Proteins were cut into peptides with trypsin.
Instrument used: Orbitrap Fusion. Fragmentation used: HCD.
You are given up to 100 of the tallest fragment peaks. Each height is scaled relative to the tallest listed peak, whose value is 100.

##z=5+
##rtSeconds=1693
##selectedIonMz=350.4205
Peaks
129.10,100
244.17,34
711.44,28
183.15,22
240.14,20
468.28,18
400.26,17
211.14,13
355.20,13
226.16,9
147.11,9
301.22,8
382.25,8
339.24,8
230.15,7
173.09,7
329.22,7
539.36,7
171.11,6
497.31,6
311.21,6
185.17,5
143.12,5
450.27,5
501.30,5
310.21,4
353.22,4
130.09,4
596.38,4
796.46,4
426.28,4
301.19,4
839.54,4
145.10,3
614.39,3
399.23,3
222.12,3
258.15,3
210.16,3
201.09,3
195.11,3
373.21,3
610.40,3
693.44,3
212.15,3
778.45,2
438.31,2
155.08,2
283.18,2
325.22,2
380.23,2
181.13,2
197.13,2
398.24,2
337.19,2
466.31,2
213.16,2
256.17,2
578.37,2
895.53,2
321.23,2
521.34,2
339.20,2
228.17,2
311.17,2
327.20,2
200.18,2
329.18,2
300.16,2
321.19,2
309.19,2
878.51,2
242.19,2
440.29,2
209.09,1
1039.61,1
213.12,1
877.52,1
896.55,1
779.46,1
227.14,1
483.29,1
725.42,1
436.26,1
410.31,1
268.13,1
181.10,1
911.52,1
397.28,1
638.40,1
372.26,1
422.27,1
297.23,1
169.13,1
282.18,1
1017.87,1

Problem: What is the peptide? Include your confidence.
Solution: ATKVPLVAEKPLKEPK
Match probability: 99%

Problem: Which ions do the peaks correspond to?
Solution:
m/z 147.11: y1+
m/z 244.17: y2+
m/z 373.21: y3+
m/z 501.30: y4+
m/z 614.39: y5+
m/z 711.44: y6+
m/z 839.54: y7+
m/z 1039.61: y9+
m/z 380.23: y10+++
m/z 173.09: b2+
m/z 301.19: b3+
m/z 400.26: b4+
m/z 497.31: b5+
m/z 610.40: b6+
m/z 129.10: y1-H2O+
m/z 130.09: y1-NH3+
m/z 226.16: y2-H2O+
m/z 227.14: y2-NH3+
m/z 355.20: y3-H2O+
m/z 483.29: y4-H2O+
m/z 596.38: y5-H2O+
m/z 693.44: y6-H2O+
m/z 155.08: b2-H2O+
m/z 283.18: b3-H2O+
m/z 382.25: b4-H2O+
m/z 145.10: a2+
m/z 372.26: a4+
m/z 300.16: internal-VAE
m/z 310.21: internal-VPL
m/z 311.17: internal-AEK-H2O
m/z 311.21: internal-TKV-H2O
m/z 325.22: internal-KVP
m/z 329.18: internal-AEK
m/z 329.22: internal-TKV
m/z 339.24: internal-KPL
m/z 426.28: internal-TKVP
m/z 438.31: internal-KVPL
m/z 468.28: internal-EKPL

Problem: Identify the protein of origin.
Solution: Glycine--tRNA ligase (GARS1, P41250), residues 475 to 490.